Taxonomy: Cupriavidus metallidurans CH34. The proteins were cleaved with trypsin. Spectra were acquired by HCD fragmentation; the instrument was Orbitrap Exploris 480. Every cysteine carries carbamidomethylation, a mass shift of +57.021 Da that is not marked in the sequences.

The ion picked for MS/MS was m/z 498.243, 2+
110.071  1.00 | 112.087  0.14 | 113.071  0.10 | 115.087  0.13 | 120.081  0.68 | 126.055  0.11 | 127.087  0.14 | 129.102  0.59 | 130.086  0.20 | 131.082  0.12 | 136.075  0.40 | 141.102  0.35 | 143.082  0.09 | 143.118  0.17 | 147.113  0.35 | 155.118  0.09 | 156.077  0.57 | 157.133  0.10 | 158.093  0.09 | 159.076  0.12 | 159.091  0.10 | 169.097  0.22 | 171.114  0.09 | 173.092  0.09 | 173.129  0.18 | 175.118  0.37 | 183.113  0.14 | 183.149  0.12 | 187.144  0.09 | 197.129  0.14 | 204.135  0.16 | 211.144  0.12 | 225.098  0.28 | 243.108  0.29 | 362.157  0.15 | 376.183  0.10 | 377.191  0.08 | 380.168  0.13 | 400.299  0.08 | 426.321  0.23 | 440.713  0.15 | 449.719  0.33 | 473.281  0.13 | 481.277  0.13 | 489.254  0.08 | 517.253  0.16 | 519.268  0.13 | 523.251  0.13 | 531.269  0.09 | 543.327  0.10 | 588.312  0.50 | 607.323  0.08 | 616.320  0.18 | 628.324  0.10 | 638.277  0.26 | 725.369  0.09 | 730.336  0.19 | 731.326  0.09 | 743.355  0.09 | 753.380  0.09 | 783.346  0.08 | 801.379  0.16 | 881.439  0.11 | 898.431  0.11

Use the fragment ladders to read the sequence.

Precursor: m/z 498.243; charge: 2+; neutral mass: 994.471 Da.

Beginning at water plus a proton (19.018), read the y ions from the C-terminus:
y1 156.077: +137.059 = H
y2 243.108: +87.031 = S
y3 380.168: +137.060 = H
y(n) 730.336: +350.168 = a gap that this step does not resolve
y(n) 801.379: +71.043 = A
y(n) 898.431: +97.052 = P
From the final y ion to the whole peptide (MH+): 97.05 = P

b series, read from the N-terminus, beginning at a proton (1.007):
b(n) 517.253: +516.246 = a gap that this step does not resolve
b(n) 616.320: +99.067 = V
b(n) 753.380: +137.060 = H
The gap from the last b ion to the whole peptide (MH+, less water) is 224.09, which corresponds to a gap that may be H + S (this step gives no order)

From b 517.253, y 730.336 and the neutral mass: 251.10 = a gap that may be H + N (this step gives no order)

Reading, N- to C-terminus: PPA[gap 251.10]VHSH (unresolved stretches are given as masses).

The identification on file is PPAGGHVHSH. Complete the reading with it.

251.10 = GGH (calculated 251.102)
Its calculated mass is 994.473 Da, and the precursor gives 994.471.

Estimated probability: 99%
Fragment annotation:
imm H	110.071
y_1	156.077
y_2-H2O	225.098
y_2	243.108
y_3-H2O	362.157
b_8 2+	377.191
y_3	380.168
y_9-H2O 2+	440.713
y_9 2+	449.719
a_6	489.254
b_6	517.253
int(PAGGHV)	519.268
b_7	616.320
y_7	730.336
b_8	753.380
y_8	801.379
y_9	898.431